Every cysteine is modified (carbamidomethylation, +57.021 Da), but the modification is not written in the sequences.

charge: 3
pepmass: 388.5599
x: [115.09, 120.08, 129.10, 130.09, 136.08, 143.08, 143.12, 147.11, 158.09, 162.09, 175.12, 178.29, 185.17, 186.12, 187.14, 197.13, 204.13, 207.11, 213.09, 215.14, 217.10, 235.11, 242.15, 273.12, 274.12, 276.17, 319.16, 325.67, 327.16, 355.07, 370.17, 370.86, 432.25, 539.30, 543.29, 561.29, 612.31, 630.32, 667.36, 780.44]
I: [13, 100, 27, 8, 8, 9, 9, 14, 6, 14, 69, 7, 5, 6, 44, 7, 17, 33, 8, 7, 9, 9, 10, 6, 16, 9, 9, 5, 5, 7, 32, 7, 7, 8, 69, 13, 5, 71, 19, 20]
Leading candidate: AAAAVIQQHVR
Estimated probability: 99%
Modified residues: none
Elemental formula: C50H86N18O14
Precursor error: +0.7 ppm
Matched intensity: 22%
Bonds covered: 5 of 10
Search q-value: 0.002
Protein match: Abnormal spindle-like microcephaly-associated protein homolog (Aspm, Q8CJ27)
Species: Mus musculus
Neutral mass: 1162.658 Da
Explained peaks: 115.09: a2 | 143.08: b2 | 158.09: y1-NH3 | 175.12: y1 | 186.12: a3 | 242.15: int AAV | 325.67: y5-NH3²⁺ | 539.30: y4 | 667.36: y5 | 780.44: y6

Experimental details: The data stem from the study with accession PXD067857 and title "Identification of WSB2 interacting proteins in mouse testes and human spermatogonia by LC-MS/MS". Organisms in this study: Homo sapiens and Mus musculus. Conditions of this sample: material: testis lysate; treatment: control IgG pull-down. Proteins were subjected to digestion with trypsin. Which instrument? Orbitrap Fusion Lumos. Multiply charged fragments may be listed at their singly charged m/z, since the data were charge-deconvoluted.